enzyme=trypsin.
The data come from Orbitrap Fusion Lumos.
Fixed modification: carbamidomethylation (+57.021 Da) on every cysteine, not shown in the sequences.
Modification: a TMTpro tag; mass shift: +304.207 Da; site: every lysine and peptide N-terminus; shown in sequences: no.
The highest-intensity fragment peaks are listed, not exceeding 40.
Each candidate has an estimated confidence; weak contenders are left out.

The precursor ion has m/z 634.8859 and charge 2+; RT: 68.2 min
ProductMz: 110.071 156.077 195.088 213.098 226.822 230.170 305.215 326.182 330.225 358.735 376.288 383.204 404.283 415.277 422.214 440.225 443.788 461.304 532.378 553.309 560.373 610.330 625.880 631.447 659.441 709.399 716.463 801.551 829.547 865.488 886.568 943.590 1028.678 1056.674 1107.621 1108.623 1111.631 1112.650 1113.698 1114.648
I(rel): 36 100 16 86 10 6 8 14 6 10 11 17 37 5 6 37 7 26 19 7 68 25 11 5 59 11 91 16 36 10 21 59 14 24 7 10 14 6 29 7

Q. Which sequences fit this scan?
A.
- VGVVGIGGLGH (0.99)

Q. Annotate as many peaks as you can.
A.
- 110.07: imm(H)
- 156.08: y1
- 195.09: y2-H2O
- 213.10: y2
- 305.22: tag ion
- 326.18: y3
- 376.29: a1
- 383.20: y4
- 404.28: b1
- 440.23: y5
- 461.30: b2
- 532.38: a3
- 553.31: y6
- 560.37: b3
- 610.33: y7
- 625.88: parent-H2O++
- 631.45: a4
- 659.44: b4
- 709.40: y8
- 716.46: b5
- 801.55: a6
- 829.55: b6
- 865.49: y10
- 886.57: b7
- 943.59: b8
- 1028.68: a9
- 1056.67: b9
- 1113.70: b10

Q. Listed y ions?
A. y1, y2, y3, y4, y5, y6, y7, y8 and y10.

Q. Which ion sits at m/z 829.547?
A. The m/z 829.547 peak is b6, meaning the first 6 residues (VGVVGI), charge 1+.